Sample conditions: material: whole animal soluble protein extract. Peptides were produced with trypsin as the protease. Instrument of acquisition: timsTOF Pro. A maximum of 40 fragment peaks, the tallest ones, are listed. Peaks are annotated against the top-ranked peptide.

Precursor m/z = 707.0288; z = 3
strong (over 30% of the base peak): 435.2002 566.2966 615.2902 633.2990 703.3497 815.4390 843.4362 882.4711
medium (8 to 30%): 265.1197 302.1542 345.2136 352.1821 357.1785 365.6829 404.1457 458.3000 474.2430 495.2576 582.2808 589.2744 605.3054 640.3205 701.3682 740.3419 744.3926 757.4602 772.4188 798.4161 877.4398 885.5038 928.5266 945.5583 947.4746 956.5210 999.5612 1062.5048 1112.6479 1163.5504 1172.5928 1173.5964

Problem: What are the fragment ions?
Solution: y7++ 352.1821, b6++ 365.6829, b3+ 435.2002, y9++ 474.2430, y5+ 495.2576, y6+ 566.2966, y11++ 582.2808, a5+ 605.3054, b5-H2O+ 615.2902, b5+ 633.2990, y7+ 703.3497, a7+ 815.4390, b7+ 843.4362, a8+ 928.5266, y9+ 947.4746, b8+ 956.5210, y10+ 1062.5048, y11+ 1163.5504, b10+ 1172.5928, b10+ isotope 1173.5964

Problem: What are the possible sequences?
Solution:
1) RYDPTPLLTDMIHAAGYGK - firm, 99%

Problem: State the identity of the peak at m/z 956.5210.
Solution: Peak m/z 956.5210 -> b8+: the first 8 residues (RYDPTPLL), charge 1+.

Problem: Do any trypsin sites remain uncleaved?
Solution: Number missed: 1, directly after R1.